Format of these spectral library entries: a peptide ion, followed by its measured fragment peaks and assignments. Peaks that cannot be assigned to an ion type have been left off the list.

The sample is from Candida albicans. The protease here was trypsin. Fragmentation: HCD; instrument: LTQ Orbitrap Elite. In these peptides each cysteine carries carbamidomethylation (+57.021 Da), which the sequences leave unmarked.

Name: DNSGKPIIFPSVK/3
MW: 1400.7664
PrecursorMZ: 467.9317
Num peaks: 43
120.082 94 immonium F
129.103 100 y1-H2O+
130.087 12 y1-NH3+
147.114 22 y1+
157.098 3 int. PS-CO
167.082 11 int. PS-H2O
183.150 20 int. PI-CO
185.093 13 int. PS
186.125 15 int. GK
202.083 9 a2+
211.145 14 int. PI
212.068 7 b2-H2O+
213.052 11 b2-NH3+
215.638 10 y4++
217.135 4 int. FP-CO
230.079 15 b2+
233.166 5 int. IF-CO
245.130 4 int. FP
246.183 17 y2+
255.146 3 int. SGK-H2O
261.160 3 int. IF
266.152 14 int. PSV-H2O
273.157 5 int. SGK
284.163 9 int. PSV
289.172 4 y5++
314.152 6 int. FPS-H2O
324.230 10 int. PII
332.163 4 int. FPS
333.215 15 y3+
412.259 9 y4-H2O+
430.269 74 y4+
450.783 4 y8++
471.298 3 int. PIIF
485.202 7 b5-NH3+
559.325 4 y5-H2O+
577.338 30 y5+
582.255 6 b6-NH3+
690.427 12 y6+
695.340 14 b7-NH3+
712.367 8 b7+
803.508 4 y7+
808.422 6 b8-NH3+
900.559 19 y8+
Conf.: 99%

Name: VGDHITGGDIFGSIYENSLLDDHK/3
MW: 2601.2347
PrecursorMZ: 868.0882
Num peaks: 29
110.072 25 immonium H
120.082 100 immonium F
129.103 13 a2+
136.077 70 immonium Y
147.114 13 y1+
215.140 9 int. IT
265.120 8 int. YE-CO
266.163 10 y2-H2O+
284.173 28 y2+
293.114 8 int. YE
381.189 12 y3-H2O+
399.201 13 y3+
409.185 13 b4+
494.274 9 a5+
514.227 16 y4+
522.269 19 b5+
619.797 10 b13-H2O++
627.313 14 y5+
740.399 8 y6+
827.432 11 y7+
852.390 51 b9+
941.474 21 y8+
965.474 46 b10+
1070.515 19 y9+
1112.546 11 b11+
1233.581 34 y10+
1238.591 21 b13-H2O+
1256.597 13 b13+
1490.726 9 y13+
Conf.: 99%